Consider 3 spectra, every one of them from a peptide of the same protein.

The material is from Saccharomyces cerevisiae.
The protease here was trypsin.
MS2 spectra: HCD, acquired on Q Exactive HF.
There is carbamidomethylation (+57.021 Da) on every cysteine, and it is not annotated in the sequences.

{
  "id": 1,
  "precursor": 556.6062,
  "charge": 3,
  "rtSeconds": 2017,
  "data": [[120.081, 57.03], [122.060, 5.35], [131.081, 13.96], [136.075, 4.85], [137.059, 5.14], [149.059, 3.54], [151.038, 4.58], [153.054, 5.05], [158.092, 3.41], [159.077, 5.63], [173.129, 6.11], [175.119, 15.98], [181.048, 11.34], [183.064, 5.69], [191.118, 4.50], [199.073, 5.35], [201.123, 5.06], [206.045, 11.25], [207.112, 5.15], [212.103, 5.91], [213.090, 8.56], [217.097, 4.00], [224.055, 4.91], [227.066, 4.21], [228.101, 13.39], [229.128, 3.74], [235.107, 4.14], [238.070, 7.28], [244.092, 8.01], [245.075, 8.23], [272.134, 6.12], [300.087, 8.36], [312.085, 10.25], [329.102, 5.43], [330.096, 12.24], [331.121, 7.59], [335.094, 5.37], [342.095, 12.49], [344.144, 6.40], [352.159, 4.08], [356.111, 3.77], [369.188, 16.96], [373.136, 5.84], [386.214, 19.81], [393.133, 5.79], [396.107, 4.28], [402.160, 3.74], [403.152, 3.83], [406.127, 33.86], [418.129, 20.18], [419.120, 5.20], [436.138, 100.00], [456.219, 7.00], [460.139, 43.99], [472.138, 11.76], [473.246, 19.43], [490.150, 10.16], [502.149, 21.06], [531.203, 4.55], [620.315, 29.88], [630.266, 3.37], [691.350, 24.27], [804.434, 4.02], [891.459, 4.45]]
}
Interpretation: SAQDEVFSLAFSPNR
Est. probability: 0.99
Peak assignments: Imm-F at 120.081, a2 at 131.081, y1-NH3 at 158.092, b2 at 159.077, y1 at 175.119, y2-NH3 at 272.134, int DEV at 344.144, y3-NH3 at 369.188, int QDE at 373.136, y3 at 386.214, b4 at 402.160, y4-NH3 at 456.219, y4 at 473.246, b5 at 531.203, y5 at 620.315, b6 at 630.266, y6 at 691.350, y7 at 804.434, y8 at 891.459

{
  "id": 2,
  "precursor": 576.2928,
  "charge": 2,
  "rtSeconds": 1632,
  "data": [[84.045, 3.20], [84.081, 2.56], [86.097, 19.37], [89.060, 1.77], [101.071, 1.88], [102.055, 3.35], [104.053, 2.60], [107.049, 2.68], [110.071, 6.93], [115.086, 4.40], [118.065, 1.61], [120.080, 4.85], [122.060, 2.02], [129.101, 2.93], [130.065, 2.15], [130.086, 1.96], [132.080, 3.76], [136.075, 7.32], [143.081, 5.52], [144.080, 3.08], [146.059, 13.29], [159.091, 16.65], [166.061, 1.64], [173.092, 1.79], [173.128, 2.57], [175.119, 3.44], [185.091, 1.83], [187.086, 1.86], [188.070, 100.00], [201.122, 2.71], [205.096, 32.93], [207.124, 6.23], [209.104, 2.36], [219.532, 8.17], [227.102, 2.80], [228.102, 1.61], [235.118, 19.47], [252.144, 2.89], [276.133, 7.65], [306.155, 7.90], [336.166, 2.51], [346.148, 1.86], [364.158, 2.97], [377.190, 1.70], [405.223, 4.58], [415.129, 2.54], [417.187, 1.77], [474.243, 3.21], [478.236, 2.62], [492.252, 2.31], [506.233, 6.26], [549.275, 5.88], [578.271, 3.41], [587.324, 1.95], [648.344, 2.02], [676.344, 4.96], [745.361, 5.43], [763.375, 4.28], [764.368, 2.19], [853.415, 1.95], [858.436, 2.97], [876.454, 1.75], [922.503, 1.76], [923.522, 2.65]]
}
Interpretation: AAEPHAVSLAW
Est. probability: 0.99
Peak assignments: Imm-E-H2O at 84.045, Imm-L/I at 86.097, Imm-E at 102.055, Imm-H at 110.071, a2 at 115.086, b2 at 143.081, Imm-W at 159.091, y1-H2O at 187.086, y1 at 205.096, y2 at 276.133, int PHA at 306.155, int EPH-H2O at 346.148, int EPH at 364.158, int PHAV at 405.223, a5 at 478.236, int PHAVS at 492.252, b5 at 506.233, a7 at 648.344, b7 at 676.344, b8-H2O at 745.361, b8 at 763.375, b9-H2O at 858.436, b9 at 876.454

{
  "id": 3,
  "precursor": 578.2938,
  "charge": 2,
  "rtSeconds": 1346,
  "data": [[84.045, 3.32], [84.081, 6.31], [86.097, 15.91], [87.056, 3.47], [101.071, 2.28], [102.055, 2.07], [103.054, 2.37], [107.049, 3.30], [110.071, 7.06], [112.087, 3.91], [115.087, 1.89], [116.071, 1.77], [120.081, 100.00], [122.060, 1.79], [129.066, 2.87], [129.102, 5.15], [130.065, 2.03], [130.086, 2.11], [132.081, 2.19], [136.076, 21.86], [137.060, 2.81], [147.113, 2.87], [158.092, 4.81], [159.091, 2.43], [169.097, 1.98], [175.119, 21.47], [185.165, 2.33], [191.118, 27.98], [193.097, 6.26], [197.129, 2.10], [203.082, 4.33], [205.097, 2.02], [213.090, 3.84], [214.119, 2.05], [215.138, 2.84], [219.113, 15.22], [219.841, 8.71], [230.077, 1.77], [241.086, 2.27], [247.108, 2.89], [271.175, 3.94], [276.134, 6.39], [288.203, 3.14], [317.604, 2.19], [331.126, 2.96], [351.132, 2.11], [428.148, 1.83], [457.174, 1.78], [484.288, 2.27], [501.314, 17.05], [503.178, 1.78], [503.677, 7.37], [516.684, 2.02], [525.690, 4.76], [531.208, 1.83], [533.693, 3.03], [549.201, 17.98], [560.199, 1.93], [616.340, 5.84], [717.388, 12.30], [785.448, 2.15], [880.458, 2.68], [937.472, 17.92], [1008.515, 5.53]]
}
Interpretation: FAGYTDNVIR
Est. probability: 0.99
Peak assignments: Imm-L/I at 86.097, Imm-N at 87.056, int AG-CO at 101.071, Imm-R-NH3 at 112.087, Imm-F at 120.081, int AG at 129.066, Imm-Y at 136.076, y1-NH3 at 158.092, y1 at 175.119, a2 at 191.118, int NV at 214.119, b2 at 219.113, int DN at 230.077, y2-NH3 at 271.175, b3 at 276.134, y2 at 288.203, int TDN at 331.126, y4-NH3 at 484.288, y4 at 501.314, y5 at 616.340, y6 at 717.388, y7 at 880.458, y8 at 937.472, y9 at 1008.515

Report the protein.
Small ribosomal subunit protein RACK1 (ASC1, P38011).

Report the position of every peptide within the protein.
SAQDEVFSLAFSPNR (235-249), AAEPHAVSLAW (284-294), FAGYTDNVIR (302-311).

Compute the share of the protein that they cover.
Of 319 residues, they cover 36 (11%).